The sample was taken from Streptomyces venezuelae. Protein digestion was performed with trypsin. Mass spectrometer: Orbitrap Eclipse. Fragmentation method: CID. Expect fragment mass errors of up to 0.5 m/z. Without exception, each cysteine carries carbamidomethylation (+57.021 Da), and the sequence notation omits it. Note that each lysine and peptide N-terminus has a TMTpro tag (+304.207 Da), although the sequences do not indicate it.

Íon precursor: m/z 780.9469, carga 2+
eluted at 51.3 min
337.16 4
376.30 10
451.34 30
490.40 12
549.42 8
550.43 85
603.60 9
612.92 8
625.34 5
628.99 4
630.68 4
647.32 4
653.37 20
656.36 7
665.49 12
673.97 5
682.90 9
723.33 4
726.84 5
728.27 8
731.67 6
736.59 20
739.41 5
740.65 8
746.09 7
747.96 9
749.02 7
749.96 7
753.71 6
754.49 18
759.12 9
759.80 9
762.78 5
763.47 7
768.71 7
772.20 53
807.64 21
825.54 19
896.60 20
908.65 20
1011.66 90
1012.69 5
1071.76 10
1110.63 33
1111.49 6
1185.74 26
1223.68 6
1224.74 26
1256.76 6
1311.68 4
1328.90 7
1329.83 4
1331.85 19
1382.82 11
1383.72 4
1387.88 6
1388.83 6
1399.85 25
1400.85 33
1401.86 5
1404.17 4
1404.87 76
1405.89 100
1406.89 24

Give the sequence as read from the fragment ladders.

Neutral precursor mass: 1559.879 Da, from m/z 780.9469 at charge 2+.

y-ion ladder, read starting at the C-terminus, from H2O plus a proton (19.018):
y1 451.34: +432.32 = K(+304.21)
y2 550.43: +99.09 = V
y3 665.49: +115.06 = D
y4 736.59: +71.10 = A
y5 807.64: +71.05 = A
y6 908.65: +101.01 = T
y7 1071.76: +163.11 = Y
y8 1185.74: +113.98 = N
From the final y ion to the whole peptide (MH+): 375.15 = A with the terminal +304.21

From the N-terminus, the b series, with one proton (1.007) as its origin:
b1 376.30: +375.29 = A with the terminal +304.21
b2 490.40: +114.10 = N
b3 653.37: +162.97 = Y
b4 754.49: +101.12 = T
b5 825.54: +71.05 = A
b6 896.60: +71.06 = A
b7 1011.66: +115.06 = D
b8 1110.63: +98.97 = V
MH+ - H2O - last b ion: 432.25 = K(+304.21)

The peptide that matches is ANYTAADVK, with a calculated mass of 1559.880 Da.

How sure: confident
Peak labels: 451.34: y1 | 550.43: y2 | 665.49: y3 | 736.59: y4 | 807.64: y5 | 908.65: y6 | 1071.76: y7 | 1185.74: y8 | 376.30: b1 | 490.40: b2 | 653.37: b3 | 754.49: b4 | 825.54: b5 | 896.60: b6 | 1011.66: b7 | 1110.63: b8 | 625.34: a3 | 772.20: prec-H2O²⁺ | 1012.69: b7+i | 1111.49: b8+i